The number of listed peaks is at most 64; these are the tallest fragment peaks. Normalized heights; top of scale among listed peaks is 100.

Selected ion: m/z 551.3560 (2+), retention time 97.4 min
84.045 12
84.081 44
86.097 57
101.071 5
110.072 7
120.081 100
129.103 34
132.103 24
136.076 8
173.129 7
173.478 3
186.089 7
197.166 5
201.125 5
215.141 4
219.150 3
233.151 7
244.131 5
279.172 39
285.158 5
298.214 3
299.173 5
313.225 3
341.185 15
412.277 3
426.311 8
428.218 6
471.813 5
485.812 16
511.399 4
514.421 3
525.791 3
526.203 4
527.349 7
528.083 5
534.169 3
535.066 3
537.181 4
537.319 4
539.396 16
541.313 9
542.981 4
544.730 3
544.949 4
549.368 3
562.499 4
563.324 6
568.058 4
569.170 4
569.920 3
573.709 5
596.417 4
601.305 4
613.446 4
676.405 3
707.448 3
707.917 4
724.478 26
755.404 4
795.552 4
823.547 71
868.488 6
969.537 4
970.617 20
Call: KLALLGQVFL (99%)
Modified residues: none
Chemical formula: C54H92N12O12
Calculated monoisotopic mass: 1100.6958 Da
Share of listed intensity explained: 69%
Backbone bonds with an ion: 7 of 9
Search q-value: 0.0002
Protein: ER degradation-enhancing alpha-mannosidase-like protein 2 (EDEM2, Q9BV94)
Protein positions: 566-575
Taxon: Homo sapiens
Observed mass: 1100.697 Da
Stretches of unproven order: K1-A3
Fragment ions:
- 132.103: y1
- 279.172: y2
- 563.324: y5
- 676.405: y6
- 313.225: b3
- 426.311: b4
- 539.396: b5
- 596.417: b6
- 724.478: b7
- 823.547: b8
- 412.277: b8++
- 970.617: b9
- 485.812: b9++
- 707.448: b7-NH3
- 511.399: a5
- 795.552: a8
- 186.089: internal GQ
- 285.158: internal GQV
- 298.214: internal LAL
- 299.173: internal LGQ
- 84.045: immonium Q-NH3
- 84.081: immonium K-NH3
- 86.097: immonium L/I
- 101.071: immonium Q
- 120.081: immonium F

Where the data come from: Species of origin: Homo sapiens. Conditions of this sample: run type: fraction series; strain: SK-N-MC expressing HLA-A*02:01; material: cells; health: Ewing sarcoma; treatment: interferon gamma; dose: 100 IU/mL; time: 24 h; extract: HLA class I peptides (bb7.2 immunoprecipitation); fraction: 5. The peptides were measured without protease digestion. Measured on Orbitrap Fusion (HCD).